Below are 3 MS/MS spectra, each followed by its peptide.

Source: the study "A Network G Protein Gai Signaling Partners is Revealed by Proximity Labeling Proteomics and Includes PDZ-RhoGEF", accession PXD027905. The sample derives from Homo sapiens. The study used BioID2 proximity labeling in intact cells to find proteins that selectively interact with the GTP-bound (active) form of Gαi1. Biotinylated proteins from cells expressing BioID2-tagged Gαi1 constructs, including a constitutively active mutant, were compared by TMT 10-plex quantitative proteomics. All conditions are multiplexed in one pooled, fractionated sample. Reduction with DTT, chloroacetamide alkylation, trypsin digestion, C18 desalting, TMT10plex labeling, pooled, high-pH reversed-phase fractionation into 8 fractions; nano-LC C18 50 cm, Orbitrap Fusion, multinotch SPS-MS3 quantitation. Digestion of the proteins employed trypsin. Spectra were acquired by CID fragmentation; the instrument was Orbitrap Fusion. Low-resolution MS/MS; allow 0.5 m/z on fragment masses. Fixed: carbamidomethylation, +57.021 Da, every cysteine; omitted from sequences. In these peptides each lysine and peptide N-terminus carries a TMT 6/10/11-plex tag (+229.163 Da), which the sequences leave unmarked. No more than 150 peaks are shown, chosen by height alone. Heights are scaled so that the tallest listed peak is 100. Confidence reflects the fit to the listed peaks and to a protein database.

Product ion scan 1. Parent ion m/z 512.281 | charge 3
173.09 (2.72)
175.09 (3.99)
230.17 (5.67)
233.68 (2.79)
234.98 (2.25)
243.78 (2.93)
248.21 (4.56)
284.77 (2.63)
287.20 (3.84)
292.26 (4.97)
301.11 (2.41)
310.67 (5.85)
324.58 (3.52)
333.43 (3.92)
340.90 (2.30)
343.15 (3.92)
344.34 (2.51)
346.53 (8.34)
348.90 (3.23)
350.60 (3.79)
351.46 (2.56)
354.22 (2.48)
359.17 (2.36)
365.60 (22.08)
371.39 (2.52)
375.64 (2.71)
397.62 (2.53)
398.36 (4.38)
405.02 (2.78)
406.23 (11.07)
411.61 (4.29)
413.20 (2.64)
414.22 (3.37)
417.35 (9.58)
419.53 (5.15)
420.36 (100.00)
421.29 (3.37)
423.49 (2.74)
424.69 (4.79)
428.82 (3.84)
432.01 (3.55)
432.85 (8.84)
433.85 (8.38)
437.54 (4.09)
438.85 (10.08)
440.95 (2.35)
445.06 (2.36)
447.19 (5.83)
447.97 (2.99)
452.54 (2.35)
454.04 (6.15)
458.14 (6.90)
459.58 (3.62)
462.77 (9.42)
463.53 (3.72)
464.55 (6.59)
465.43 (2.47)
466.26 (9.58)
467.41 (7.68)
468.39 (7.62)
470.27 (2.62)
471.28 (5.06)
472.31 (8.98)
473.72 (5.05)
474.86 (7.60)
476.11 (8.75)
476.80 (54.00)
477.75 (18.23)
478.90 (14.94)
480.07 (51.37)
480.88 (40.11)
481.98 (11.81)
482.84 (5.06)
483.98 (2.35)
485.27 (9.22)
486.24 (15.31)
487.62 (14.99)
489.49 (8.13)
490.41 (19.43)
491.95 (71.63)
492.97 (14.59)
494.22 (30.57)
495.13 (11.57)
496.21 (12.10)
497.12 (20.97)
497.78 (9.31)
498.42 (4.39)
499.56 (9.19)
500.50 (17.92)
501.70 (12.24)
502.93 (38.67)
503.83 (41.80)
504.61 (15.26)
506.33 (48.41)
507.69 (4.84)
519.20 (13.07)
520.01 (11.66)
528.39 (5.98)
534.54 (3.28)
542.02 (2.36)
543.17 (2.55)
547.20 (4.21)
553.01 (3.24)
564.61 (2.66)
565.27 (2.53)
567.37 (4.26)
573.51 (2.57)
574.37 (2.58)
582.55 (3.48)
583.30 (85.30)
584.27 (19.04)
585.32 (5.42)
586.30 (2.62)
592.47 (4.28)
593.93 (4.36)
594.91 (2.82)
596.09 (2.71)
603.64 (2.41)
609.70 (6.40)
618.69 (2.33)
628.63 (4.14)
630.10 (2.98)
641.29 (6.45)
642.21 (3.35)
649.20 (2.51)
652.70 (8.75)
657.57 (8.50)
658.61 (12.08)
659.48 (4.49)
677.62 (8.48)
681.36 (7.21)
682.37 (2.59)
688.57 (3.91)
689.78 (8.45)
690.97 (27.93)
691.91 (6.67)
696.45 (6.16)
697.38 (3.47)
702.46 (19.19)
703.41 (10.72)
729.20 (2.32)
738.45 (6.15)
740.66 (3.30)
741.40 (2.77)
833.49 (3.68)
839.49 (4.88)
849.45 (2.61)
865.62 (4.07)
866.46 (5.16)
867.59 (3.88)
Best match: ISSGQHLPHSSR (confidence 0.99)
Peaks accounted for: b6++ at 420.36, y5 at 583.30, b7++ at 476.80, prec-H2O+++ at 506.33, b5 at 702.46, y5 iso1 at 584.27, y4 at 486.24, b5 iso1 at 703.41, y7++ at 417.35, y6 at 696.45, b6 at 839.49, y7 at 833.49, y6 iso1 at 697.38, b4 at 574.37

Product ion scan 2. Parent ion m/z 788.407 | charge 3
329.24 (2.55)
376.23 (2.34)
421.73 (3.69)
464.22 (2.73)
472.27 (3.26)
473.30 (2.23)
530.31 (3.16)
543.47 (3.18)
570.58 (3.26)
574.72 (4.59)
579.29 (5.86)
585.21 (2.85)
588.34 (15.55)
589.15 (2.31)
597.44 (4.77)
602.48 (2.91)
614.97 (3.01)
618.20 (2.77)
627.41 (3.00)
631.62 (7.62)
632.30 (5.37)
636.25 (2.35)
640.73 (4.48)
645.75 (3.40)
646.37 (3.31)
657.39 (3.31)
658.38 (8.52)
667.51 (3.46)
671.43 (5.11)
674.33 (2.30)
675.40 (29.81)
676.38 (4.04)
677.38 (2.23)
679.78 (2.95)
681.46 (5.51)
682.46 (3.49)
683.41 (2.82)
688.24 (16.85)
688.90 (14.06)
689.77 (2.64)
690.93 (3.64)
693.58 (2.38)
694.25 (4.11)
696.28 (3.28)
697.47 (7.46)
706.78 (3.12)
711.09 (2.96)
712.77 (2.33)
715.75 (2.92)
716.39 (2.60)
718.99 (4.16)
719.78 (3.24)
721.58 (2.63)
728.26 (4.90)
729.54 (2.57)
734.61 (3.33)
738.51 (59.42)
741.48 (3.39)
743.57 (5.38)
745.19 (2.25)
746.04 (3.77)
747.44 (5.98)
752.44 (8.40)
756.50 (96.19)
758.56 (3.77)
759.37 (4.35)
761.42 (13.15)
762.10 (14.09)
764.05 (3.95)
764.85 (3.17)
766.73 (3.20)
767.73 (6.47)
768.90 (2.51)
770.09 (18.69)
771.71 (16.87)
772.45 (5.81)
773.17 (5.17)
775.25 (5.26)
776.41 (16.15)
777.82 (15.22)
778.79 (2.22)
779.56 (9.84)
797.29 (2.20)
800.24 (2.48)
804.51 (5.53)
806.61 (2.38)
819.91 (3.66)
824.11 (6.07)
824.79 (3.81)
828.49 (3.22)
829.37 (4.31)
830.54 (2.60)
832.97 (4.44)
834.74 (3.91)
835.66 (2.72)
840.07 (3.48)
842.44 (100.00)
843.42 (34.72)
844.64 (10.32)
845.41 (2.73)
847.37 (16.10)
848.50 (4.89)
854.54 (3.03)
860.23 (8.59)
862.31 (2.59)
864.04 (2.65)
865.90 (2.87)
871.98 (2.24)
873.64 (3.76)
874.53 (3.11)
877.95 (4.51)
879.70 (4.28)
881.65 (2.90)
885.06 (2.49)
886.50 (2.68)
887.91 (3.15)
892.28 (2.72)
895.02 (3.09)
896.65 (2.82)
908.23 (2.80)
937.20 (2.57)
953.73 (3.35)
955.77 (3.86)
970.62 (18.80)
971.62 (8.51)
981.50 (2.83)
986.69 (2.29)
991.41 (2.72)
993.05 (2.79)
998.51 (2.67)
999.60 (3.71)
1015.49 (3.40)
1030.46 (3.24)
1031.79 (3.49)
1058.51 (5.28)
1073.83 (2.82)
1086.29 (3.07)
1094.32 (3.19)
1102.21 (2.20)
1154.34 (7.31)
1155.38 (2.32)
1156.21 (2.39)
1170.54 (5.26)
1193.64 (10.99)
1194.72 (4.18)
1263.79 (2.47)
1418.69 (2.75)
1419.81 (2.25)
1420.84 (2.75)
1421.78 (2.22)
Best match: YAPNPGGGSYSLQPSPCLLR (confidence 0.90)
Peaks accounted for: y7 at 842.44, y7 iso1 at 843.42, b4 at 675.40, y8 at 970.62, b10-H2O++ at 588.34, b13++ at 761.42, b10 at 1193.64, y5 at 658.38, y8 iso1 at 971.62, b13-H2O++ at 752.44, b5 at 772.45, b6 at 829.37, b10 iso1 at 1194.72, b4 iso1 at 676.38, b9 at 1030.46, y12 at 1420.84, b2 at 464.22, b7 at 886.50, b6 iso1 at 830.54, y12 iso1 at 1421.78

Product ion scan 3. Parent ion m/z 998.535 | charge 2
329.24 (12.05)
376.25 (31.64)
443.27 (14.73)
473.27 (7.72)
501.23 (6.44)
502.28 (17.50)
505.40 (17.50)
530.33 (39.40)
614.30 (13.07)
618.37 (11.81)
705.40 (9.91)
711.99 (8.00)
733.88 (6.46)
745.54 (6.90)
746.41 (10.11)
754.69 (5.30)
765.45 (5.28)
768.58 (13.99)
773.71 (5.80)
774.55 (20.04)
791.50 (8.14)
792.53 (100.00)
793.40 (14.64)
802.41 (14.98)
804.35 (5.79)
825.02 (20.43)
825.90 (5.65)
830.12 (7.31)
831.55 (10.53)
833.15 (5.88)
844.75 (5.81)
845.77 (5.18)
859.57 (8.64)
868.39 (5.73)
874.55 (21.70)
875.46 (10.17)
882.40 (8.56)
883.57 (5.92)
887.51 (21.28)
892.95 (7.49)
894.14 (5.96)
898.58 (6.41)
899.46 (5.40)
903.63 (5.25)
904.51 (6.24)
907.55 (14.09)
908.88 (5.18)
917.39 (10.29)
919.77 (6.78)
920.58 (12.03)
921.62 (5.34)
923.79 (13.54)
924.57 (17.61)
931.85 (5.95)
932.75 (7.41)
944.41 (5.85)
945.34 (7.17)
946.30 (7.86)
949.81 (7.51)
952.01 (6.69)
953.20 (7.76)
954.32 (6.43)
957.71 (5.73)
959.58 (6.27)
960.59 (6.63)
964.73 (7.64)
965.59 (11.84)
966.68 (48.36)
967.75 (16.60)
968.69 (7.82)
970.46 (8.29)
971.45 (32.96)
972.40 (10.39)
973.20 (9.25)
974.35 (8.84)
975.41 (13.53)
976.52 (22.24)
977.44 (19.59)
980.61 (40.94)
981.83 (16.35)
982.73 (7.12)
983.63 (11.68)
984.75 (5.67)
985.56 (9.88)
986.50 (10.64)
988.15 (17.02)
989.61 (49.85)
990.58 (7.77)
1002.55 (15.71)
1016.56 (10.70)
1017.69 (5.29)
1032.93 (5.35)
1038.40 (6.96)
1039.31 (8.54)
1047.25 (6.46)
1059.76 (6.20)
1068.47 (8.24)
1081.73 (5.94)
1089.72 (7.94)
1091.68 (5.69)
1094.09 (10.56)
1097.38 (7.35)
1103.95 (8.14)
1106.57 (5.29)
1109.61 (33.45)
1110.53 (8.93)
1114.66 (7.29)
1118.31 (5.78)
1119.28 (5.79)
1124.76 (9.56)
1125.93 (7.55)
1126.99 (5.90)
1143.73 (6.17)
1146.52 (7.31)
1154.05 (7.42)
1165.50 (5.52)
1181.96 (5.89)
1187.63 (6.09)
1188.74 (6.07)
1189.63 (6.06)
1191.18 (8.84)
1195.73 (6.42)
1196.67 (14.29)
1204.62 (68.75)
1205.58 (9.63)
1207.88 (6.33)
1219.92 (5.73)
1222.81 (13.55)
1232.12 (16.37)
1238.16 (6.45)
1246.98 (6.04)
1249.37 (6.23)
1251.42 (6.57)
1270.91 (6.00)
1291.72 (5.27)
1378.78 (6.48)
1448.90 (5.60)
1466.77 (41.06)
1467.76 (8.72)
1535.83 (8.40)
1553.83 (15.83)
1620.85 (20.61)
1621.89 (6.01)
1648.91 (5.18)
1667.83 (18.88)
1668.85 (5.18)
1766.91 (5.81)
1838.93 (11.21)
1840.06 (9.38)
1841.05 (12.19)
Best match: VNSPFLDSDSSLEK (confidence 0.99)
Peaks accounted for: y5 at 792.53, b9 at 1204.62, prec-H2O++ at 989.61, y11 at 1466.77, b3 at 530.33, y8 at 1109.61, y1 at 376.25, y7-H2O at 976.52, b6 at 887.51, b13 at 1620.85, b5 or y5-H2O at 774.55, y13 at 1667.83, a3 at 502.28, y2 at 505.40, y12 at 1553.83, b7 at 1002.55, b2 at 443.27, y5 iso1 at 793.40, y6 at 907.55, y12-H2O++ at 768.58, b1 at 329.24, y3 at 618.37, a5 at 746.41, y4 at 705.40, b7-NH3 at 985.56, y8 iso1 at 1110.53, y11 iso1 at 1467.76, a6 at 859.57, y12-H2O at 1535.83, b8 at 1089.72, b11 at 1378.78, y11++ at 733.88, b9-NH3 at 1187.63, b13 iso1 at 1621.89, b10 at 1291.72, y13 iso1 at 1668.85